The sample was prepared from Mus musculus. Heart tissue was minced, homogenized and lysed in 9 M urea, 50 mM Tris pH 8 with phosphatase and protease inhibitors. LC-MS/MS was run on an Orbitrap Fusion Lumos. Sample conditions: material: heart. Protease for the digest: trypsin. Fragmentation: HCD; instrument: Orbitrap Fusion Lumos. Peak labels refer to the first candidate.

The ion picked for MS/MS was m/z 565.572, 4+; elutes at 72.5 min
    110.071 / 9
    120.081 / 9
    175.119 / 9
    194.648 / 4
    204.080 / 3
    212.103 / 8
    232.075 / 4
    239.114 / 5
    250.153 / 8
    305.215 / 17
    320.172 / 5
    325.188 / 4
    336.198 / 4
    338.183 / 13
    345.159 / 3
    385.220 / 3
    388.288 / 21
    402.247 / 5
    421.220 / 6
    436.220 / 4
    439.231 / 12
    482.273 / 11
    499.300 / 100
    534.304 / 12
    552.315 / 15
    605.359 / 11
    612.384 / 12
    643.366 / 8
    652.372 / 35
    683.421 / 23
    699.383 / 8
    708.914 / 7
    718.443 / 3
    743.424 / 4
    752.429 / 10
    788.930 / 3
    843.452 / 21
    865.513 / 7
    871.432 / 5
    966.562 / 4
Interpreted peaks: 110.071 immonium H, 120.081 immonium F, 175.119 y1, 204.080 internal C[+57.0215]A-CO, 212.103 internal PN, 232.075 internal C[+57.0215]A, 239.114 internal HT, 250.153 y4++, 305.215 cleaved tag, 320.172 b3-H2O, 325.188 internal IPN, 338.183 b3, 345.159 internal LC[+57.0215]A, 385.220 y3-NH3, 402.247 y3, 421.220 b4-H2O, 436.220 b8++, 439.231 b4, 482.273 y4-NH3, 499.300 y4, 534.304 b5-H2O, 552.315 b5, 605.359 internal GDK[+304.2071], 612.384 y5, 643.366 b9-H2O++, 652.372 b9++, 683.421 y6, 699.383 b6, 708.914 b10++, 718.443 internal GDK[+304.2071]L, 743.424 y10-H2O++, 752.429 internal FGDK[+304.2071], 788.930 b11++, 843.452 y7, 871.432 b8
Rank 1: SLHTLFGDK[+304.2071]LC[+57.0215]AIPNLR
ID confidence: high, 99%
Modified residues: a TMTpro tag on K9 and carbamidomethylation on C11
Monoisotopic mass: 2258.2530 Da
Bonds covered: 12 of 16
From protein: Albumin (Alb, P07724)
Position in protein: 89-105
Precursor neutral mass: 2258.259 Da
Order not shown by the fragments: S1-H3, G7-D8, N15-L16